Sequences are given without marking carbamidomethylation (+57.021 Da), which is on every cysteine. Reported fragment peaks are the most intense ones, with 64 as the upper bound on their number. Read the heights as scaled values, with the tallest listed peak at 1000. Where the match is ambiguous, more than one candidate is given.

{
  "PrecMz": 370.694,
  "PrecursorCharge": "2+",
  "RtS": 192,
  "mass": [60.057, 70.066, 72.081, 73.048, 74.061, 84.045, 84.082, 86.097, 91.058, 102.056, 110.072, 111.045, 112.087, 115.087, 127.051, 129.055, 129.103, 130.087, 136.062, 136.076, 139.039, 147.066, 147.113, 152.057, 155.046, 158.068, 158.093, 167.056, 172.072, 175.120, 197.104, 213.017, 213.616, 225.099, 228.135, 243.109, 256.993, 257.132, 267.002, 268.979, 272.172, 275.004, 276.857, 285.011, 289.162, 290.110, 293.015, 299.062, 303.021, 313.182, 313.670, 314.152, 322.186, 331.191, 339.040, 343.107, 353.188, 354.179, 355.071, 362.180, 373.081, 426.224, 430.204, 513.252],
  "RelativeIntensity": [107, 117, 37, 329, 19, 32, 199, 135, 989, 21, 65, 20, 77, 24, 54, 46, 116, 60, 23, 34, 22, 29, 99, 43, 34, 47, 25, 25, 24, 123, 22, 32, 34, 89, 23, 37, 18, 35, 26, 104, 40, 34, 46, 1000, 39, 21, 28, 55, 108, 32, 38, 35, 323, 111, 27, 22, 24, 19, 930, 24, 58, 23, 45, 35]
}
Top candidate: LNSHGGR (confidence 90%)
Modified residues: none | Molecular formula: C29H49N13O10 | Cleavages seen: 5 of 6 | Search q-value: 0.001 | Protein: Tight junction protein 2 (TJP2, Q9UDY2) | Position in protein: 161-167 | Precursor neutral mass: 739.373 Da | Order not fixed by the main ion series: none
Peak assignments: immonium L/I 86.097; immonium H 110.072; immonium R-NH3 112.087; y1-NH3 158.093; y1 175.120; y4 2+ 213.616; b2 228.135; y5 2+ 257.132; y3 289.162; y6 2+ 314.152; prec-NH3 2+ 362.180; y4 426.224; y5 513.252

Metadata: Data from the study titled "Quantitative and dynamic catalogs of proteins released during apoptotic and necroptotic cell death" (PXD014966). In terms of species, the sample is from Homo sapiens. Experimental condition: time: 3 h; method: label-free. For digestion, trypsin was used. Fragmentation was done with HCD.